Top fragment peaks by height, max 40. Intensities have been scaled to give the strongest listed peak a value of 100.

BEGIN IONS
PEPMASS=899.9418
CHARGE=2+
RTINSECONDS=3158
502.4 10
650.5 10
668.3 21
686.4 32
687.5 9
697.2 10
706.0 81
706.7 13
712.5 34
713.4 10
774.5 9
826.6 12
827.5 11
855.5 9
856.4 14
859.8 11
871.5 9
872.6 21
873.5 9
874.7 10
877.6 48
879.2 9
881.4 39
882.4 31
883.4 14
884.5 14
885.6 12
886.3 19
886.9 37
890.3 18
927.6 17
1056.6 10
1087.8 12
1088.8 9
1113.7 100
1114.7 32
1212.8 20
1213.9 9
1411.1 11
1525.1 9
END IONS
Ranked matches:
1. TDGDPTVGETNPLNIQK (prob. 0.99)
Modified residues: none; Molecular formula: C75H123N21O30; Theoretical neutral mass: 1797.8745 Da; Error: -3.0 ppm; Share of listed intensity explained: 56%; Species: Bos taurus; Precursor neutral mass: 1797.869 Da; Termini: one end was not made by the enzyme; Stretches of unproven order: T1-D4, P5-T6, P12-L13, N14-K17
Fragment annotation: {"502.4": "y4", "712.5": "y6", "826.6": "y7", "927.6": "y8", "1056.6": "y9", "1113.7": "y10", "1212.8": "y11", "706.0": "y13^2+", "686.4": "b7", "872.6": "b9", "1087.8": "b11", "697.2": "y13-H2O^2+", "668.3": "b7-H2O", "687.5": "b7 M+1", "713.4": "y6 M+1", "873.5": "b9 M+1", "1088.8": "b11 M+1", "1114.7": "y10 M+1", "1213.9": "y11 M+1"}

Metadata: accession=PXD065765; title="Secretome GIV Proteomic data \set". Material from Grouper iridovirus was analysed. Three biological replicates of infected-cell supernatant were analysed; no uninfected control runs are included. The sample: strain: grouper kidney (GK) cell line; material: culture supernatant (secretome); treatment: Grouper iridovirus infection; dose: MOI 0.1; time: 24 hours post infection; extract: 0.1 µm filtered, 3 kDa concentrated supernatant proteins. The proteins had been digested by trypsin. Acquisition: CID on LTQ Orbitrap Velos. MS2 resolution: low (0.5 m/z tolerance).